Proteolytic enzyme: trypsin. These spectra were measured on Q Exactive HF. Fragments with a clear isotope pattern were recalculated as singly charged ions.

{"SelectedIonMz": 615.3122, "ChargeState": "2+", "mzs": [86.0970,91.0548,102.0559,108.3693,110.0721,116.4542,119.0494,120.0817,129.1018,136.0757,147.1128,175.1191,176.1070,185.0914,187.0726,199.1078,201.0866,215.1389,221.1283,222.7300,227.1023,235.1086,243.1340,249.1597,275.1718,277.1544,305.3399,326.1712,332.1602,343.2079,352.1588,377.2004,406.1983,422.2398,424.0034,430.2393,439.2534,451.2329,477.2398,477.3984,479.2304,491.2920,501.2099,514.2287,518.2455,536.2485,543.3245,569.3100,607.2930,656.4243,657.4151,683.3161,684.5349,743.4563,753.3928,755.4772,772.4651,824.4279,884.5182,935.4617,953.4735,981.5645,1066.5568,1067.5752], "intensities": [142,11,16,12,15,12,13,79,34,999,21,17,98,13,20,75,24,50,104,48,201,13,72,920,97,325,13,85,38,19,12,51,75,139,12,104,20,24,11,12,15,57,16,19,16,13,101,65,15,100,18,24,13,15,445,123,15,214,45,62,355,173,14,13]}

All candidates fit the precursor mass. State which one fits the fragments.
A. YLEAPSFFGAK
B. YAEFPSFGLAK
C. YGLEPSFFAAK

A fits best. b and y ions matched: 12 for A, 3 for B and 2 for C.

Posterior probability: 0.99
What each peak is: imm(L/I) 86.0970, imm(E) 102.0559, imm(F) 120.0817, y1-H2O 129.1018, imm(Y) 136.0757, y1 147.1128, int. PS 185.0914, int. EA 201.0866, int. LE-CO 215.1389, int. SF 235.1086, int. LE 243.1340, a2 249.1597, y3 275.1718, b2 277.1544, int. PSF 332.1602, y7++ 377.2004, b3 406.1983, y4 422.2398, b4 477.2398, int. PSFF 479.2304, int. PSFFG 536.2485, y5 569.3100, y7 753.3928, y8 824.4279, y9-H2O 935.4617, y9 953.4735, y10 1066.5568